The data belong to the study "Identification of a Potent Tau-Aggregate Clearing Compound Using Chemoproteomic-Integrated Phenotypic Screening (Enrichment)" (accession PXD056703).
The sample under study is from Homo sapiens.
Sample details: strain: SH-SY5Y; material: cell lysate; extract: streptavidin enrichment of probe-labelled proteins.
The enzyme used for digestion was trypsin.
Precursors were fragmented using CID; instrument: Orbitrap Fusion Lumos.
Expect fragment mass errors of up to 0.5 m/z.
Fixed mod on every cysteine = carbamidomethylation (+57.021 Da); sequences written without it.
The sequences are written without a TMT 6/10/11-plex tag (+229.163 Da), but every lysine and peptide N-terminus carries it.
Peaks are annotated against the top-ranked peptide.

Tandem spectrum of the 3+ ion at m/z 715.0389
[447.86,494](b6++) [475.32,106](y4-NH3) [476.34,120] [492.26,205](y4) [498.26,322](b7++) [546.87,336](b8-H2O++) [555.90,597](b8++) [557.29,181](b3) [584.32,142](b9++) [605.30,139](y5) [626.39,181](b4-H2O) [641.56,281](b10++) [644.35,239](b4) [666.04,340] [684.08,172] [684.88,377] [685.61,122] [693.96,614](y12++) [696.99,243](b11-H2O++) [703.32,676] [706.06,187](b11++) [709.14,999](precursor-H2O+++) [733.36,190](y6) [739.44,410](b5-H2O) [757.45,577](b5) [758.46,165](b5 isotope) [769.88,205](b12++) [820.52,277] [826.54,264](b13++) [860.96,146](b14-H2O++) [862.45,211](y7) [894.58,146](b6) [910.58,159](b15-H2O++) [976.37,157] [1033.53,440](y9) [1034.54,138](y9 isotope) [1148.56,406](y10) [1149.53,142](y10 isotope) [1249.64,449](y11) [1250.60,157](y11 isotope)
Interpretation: DLVSIHTDGNEQLSVMR - 99%
Mods: only the fixed ones | Elemental formula: C87[13C]4H152N25[15N]O31S | Monoisotopic mass: 2142.0942 Da | Error: +0.3 ppm | Explained intensity: 81%